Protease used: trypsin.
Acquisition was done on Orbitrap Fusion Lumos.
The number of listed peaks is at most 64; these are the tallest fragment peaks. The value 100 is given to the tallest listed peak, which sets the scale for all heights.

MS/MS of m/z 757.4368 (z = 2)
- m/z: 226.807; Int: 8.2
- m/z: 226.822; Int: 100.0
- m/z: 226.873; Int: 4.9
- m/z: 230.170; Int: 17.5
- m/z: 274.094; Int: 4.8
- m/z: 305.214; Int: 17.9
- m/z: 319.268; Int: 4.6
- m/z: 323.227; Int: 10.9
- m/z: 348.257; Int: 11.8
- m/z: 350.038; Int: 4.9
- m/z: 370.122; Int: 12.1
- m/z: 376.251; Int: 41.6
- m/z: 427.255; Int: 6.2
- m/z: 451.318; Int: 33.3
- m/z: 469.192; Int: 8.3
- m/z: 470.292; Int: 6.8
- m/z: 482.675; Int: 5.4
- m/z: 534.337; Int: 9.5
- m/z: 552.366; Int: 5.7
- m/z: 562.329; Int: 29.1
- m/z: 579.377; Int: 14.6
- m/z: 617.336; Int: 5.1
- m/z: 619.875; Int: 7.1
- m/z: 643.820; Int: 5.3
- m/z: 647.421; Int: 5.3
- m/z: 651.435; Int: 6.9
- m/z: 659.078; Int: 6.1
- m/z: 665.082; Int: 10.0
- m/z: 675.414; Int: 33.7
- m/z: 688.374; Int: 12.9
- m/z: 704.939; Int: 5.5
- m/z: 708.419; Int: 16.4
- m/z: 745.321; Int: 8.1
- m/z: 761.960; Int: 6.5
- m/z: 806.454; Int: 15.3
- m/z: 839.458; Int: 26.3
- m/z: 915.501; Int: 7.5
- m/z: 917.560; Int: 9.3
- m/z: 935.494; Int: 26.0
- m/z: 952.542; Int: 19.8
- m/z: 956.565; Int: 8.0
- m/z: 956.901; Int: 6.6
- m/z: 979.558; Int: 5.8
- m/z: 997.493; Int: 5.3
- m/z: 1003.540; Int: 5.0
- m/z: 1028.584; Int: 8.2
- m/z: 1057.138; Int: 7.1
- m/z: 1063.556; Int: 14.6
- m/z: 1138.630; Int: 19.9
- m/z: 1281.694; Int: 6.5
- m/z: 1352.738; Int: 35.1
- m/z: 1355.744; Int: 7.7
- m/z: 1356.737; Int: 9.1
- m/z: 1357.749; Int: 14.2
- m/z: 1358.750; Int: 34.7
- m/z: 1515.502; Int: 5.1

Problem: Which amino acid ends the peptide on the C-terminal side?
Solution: K, lysine.

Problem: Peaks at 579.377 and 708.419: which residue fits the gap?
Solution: The distance between the peaks is 129.042, which fits the residue mass of glutamate (E), 129.043.

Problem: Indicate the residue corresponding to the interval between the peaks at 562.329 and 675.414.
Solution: Observed difference: 113.085. Matching residue: leucine or isoleucine (L/I). Residue mass: 113.084.

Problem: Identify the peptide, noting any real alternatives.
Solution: [+304.2071]-AWLMEQK[+304.2071]
P(correct): 0.99

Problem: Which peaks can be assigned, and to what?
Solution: 305.214 [cleaved tag] | 348.257 [a1] | 376.251 [b1] | 451.318 [y1] | 534.337 [a2] | 562.329 [b2] | 579.377 [y2] | 647.421 [a3] | 675.414 [b3] | 708.419 [y3] | 806.454 [b4] | 839.458 [y4] | 935.494 [b5] | 952.542 [y5] | 1063.556 [b6] | 1138.630 [y6]

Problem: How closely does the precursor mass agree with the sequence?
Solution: m/z calculated: 757.4383. Resulting error: -1.9 ppm.

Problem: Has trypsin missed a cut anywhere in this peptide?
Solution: Zero missed sites.